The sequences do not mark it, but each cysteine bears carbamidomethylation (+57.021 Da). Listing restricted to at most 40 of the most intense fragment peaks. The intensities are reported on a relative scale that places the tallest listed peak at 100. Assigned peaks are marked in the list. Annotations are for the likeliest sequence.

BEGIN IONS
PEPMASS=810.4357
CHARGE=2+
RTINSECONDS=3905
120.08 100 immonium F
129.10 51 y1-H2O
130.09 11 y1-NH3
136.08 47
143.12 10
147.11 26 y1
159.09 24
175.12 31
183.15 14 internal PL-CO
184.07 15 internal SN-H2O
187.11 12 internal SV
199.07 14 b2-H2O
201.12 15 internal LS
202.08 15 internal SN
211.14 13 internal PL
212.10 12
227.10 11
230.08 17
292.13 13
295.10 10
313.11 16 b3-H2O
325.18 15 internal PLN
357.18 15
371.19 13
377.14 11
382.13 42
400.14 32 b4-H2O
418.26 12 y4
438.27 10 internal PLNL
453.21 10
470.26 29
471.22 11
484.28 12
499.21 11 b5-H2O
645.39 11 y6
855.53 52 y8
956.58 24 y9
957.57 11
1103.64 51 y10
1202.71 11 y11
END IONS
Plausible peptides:
1. ESNSVFTPLNLSALK (high)
Molecular formula: C72H118N18O24
Monoisotopic mass: 1618.8566 Da
Error: +0.1 ppm
Intensity explained: 62%
Bonds covered: 7 of 14
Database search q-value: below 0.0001
Measured neutral mass: 1618.857 Da
Residues the ladder does not order: E1-S4, P8-L9, N10-L11, S12-L14

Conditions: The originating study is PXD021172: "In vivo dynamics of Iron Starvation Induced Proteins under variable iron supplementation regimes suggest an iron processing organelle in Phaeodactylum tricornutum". Source species: Phaeodactylum tricornutum. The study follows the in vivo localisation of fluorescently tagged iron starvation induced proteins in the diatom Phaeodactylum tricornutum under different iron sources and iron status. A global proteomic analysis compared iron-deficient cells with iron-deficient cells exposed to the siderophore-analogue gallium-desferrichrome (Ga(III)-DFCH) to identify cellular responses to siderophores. Conditions of this sample: material: cells. Digestion protease: trypsin. Spectrometer: Q Exactive Plus.